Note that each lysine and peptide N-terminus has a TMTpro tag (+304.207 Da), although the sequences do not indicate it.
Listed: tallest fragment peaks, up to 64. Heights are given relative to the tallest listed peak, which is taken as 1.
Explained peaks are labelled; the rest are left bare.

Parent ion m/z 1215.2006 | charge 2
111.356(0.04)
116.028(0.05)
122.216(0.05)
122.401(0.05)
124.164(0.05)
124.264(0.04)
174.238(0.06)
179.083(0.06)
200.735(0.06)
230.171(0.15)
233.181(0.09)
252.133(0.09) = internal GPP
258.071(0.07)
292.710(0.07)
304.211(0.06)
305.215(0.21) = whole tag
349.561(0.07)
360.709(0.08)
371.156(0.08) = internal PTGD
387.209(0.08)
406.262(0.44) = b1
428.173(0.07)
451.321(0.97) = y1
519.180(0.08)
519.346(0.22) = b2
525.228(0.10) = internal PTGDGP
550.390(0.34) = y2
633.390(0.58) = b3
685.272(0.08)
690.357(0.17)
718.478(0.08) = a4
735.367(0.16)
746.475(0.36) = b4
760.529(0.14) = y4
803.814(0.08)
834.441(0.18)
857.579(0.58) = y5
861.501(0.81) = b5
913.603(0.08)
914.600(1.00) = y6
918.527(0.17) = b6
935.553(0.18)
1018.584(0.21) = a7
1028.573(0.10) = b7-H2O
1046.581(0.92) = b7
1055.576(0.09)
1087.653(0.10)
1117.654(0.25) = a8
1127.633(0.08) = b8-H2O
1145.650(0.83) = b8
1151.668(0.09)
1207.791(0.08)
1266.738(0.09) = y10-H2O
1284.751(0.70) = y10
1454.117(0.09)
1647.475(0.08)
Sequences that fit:
#1 TLNIN(deam)GQVPTGDGPPLVK [99%]
Modified residues: deamidation on N5 | Calculated monoisotopic mass: 2428.3823 Da | Error: +1.8 ppm | Bonds covered: 13 of 17 | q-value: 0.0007 | Neutral mass: 2428.387 Da | Order not shown by the fragments: P9-D12, P15-L16

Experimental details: The specimen is from Mus musculus. Conditions of this sample: strain: C57BL/6J; genotype: wild type; mixed in run: ages 6, 15, 24 and 30 months. Protein digestion was performed with trypsin. These spectra were measured on Orbitrap Fusion Lumos.